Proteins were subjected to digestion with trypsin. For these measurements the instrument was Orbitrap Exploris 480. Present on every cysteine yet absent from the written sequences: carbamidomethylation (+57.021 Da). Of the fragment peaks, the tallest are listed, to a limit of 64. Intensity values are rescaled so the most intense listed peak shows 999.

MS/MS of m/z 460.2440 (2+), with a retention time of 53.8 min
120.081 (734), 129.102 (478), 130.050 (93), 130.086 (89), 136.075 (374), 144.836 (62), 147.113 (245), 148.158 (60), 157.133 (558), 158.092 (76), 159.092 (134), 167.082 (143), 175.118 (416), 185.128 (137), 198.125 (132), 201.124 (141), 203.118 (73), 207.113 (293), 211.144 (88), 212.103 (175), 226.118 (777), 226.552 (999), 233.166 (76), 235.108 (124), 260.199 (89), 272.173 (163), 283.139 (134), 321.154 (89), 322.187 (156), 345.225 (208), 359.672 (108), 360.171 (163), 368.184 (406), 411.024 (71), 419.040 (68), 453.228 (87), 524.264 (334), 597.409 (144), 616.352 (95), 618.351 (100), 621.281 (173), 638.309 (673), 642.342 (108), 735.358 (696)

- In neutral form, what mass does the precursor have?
  Evaluating 2 × (m/z − 1.00728) gives 918.473 Da.

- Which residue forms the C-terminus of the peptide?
  R (arginine).

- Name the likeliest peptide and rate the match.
  ALPNAMFR
Assignment confidence: 0.99

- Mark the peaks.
  120.08 → imm(F)
157.13 → a2
158.09 → y1-NH3
175.12 → y1
185.13 → b2
211.14 → internal LP
212.10 → internal PN
283.14 → internal PNA
322.19 → y2
359.67 → y6-NH3^2
368.18 → y6^2
453.23 → y3
524.26 → y4
621.28 → y5-NH3
638.31 → y5
735.36 → y6